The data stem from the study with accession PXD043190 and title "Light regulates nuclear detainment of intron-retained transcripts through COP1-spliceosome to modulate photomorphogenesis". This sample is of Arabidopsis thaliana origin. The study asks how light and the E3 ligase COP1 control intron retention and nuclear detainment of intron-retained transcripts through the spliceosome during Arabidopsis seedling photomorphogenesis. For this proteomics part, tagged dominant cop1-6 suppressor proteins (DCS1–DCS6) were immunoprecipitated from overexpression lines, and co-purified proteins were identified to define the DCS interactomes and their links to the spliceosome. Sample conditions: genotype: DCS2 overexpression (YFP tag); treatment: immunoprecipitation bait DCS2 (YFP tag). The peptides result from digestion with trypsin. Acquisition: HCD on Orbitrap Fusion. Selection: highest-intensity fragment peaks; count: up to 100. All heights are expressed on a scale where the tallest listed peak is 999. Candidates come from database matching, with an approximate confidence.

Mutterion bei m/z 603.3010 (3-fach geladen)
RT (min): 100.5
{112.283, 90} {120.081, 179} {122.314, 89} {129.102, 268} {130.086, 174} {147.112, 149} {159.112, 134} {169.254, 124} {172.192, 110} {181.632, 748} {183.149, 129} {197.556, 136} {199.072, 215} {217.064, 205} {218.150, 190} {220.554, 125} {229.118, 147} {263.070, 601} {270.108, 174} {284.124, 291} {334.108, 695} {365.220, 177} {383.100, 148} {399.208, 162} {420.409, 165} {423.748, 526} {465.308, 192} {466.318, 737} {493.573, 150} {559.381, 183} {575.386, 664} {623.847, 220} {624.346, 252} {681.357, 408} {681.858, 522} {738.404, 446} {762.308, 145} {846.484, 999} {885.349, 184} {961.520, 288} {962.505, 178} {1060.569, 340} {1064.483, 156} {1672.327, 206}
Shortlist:
#1 M[+15.9949]DAIDSVVDPLRDFAK - 99%
Calculated monoisotopic mass: 1806.8822 Da; Precursor error: -0.6 ppm; Share of listed intensity explained: 51%; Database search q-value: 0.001; Neutral mass: 1806.881 Da; Order taken from the database: M1-D2, S6-V7, P10-D13
What each peak is:
y1	147.11
y2	218.15
y3	365.22
y7	846.48
y7++	423.75
y8	961.52
y9	1060.57
y11++	623.85
y12++	681.36
b2	263.07
b3	334.11
y1-H2O	129.10
y1-NH3	130.09
b2-CH4SO	199.07
b3-CH4SO	270.11
F immonium	120.08
y11++ M+1	624.35
y12++ M+1	681.86